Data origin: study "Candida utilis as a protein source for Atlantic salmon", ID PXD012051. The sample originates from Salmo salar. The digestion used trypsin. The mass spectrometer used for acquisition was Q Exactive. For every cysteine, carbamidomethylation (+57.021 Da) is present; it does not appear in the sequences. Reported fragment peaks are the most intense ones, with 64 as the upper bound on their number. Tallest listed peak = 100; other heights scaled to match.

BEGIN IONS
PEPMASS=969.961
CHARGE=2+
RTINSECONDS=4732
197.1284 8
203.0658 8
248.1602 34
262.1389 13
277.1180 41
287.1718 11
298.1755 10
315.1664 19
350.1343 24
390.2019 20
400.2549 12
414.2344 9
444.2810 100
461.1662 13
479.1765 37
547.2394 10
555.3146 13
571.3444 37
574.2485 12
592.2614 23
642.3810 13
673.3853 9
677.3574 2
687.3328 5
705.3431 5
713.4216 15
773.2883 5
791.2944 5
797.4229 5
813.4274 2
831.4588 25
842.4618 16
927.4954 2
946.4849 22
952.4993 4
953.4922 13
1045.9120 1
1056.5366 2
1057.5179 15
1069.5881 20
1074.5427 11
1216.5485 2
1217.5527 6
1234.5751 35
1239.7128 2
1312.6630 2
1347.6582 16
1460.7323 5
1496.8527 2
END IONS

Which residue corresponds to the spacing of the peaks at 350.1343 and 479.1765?
The interval measures 129.0422 and matches glutamate (E), residue mass 129.0426.

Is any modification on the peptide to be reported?
None to report.

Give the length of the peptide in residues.
Peptide length = 17 residues.

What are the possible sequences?
SDFELLCQDGTTQPVTK
How sure: high
Alternatives: n/a

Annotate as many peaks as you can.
[(197.1284, "internal PV"), (203.0658, "b2"), (248.1602, "y2"), (277.1180, "internal FE"), (298.1755, "internal PVT"), (350.1343, "b3"), (390.2019, "internal FEL"), (444.2810, "y4"), (461.1662, "b4-H2O"), (479.1765, "b4"), (555.3146, "y5-NH3"), (574.2485, "b5-H2O"), (592.2614, "b5"), (673.3853, "y6"), (687.3328, "b6-H2O"), (705.3431, "b6"), (831.4588, "y8"), (946.4849, "y9"), (1056.5366, "y10-H2O"), (1057.5179, "y10-NH3"), (1074.5427, "y10"), (1216.5485, "y11-H2O"), (1217.5527, "y11-NH3"), (1234.5751, "y11"), (1347.6582, "y12"), (1460.7323, "y13")]

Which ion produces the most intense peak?
At m/z 444.2810: y4, corresponding to the last 4 residues (PVTK), charge 1+.

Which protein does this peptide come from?
Serotransferrin-1 (tf1, P80426), residues 563 to 579; number of other genes with the same peptide: 4.

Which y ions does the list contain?
y2, y4, y6, y8, y9, y10, y11, y12 and y13.

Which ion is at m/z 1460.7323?
Identity of m/z 1460.7323: y13 - the last 13 residues (LLCQDGTTQPVTK), charge 1+.